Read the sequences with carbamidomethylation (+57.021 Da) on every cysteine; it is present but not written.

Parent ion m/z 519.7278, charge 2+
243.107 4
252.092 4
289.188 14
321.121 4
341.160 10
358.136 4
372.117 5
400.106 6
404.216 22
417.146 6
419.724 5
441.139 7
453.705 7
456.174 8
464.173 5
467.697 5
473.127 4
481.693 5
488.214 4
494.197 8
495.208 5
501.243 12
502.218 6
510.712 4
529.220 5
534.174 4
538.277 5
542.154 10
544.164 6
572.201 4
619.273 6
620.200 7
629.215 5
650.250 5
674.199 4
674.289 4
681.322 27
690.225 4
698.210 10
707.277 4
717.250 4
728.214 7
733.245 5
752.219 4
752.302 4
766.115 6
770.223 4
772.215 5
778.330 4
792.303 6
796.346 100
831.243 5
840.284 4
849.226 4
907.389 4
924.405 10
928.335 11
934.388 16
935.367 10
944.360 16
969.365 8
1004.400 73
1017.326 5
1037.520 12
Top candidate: NQDYNDAAK
Assignment confidence: very high, 99%
Modified residues: none; Molecular formula: C42H63N13O18; Bonds covered: 5 of 8; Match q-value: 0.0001; Neutral mass: 1037.441 Da
Ions assigned:
| m/z | ion |
|---|---|
| 243.107 | b_2+ |
| 289.188 | y_3+ |
| 341.160 | y_6++ |
| 358.136 | b_3+ |
| 404.216 | y_4+ |
| 453.705 | y_8-H2O++ |
| 681.322 | y_6+ |
| 733.245 | b_6-NH3+ |
| 778.330 | y_7-H2O+ |
| 796.346 | y_7+ |
| 907.389 | y_8-NH3+ |
| 924.405 | y_8+ |

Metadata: The sample originates from Flavobacterium johnsoniae. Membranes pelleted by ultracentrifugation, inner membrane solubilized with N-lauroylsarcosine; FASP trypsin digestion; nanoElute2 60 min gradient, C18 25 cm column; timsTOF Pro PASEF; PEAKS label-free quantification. Protein cleavage by trypsin. Data acquired on timsTOF Pro.